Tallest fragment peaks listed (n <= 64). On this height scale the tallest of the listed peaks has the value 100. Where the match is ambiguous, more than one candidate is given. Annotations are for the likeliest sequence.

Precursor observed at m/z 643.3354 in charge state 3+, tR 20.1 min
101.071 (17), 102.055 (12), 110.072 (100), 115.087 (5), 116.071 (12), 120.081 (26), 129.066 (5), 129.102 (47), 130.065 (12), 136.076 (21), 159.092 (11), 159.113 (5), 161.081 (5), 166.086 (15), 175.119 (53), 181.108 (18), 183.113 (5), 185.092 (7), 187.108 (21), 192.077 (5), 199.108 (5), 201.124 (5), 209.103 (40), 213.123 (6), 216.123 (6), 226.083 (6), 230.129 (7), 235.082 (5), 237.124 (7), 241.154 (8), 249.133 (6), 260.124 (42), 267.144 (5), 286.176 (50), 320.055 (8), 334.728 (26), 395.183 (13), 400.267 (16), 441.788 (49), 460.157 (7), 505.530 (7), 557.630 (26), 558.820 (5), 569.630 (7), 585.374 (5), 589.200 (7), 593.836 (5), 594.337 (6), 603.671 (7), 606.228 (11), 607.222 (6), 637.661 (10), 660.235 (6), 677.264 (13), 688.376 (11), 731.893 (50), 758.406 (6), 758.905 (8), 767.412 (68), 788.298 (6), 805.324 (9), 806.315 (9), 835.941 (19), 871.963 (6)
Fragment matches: 175.119 [y1], 400.267 [y6++], 558.820 [y9++], 594.337 [y10++], 688.376 [y12++], 731.893 [y13++], 767.412 [y14++], 835.941 [y15++], 557.630 [y15+++], 395.183 [b3], 758.406 [y14-H2O++], 758.905 [y14-NH3++], 230.129 [a2], 637.661 [precursor-NH3+++], 260.124 [internal AST], 110.072 [immonium H], 159.092 [immonium W]
Sequences that fit: {"WAHASTSAMADRINIKR": "very strong"}
Monoisotopic mass: 1926.9846 Da | Precursor mass error: -0.1 ppm | Bond coverage: 8 of 16

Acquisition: The sample under study is from Homo sapiens. The method of fragmentation was HCD.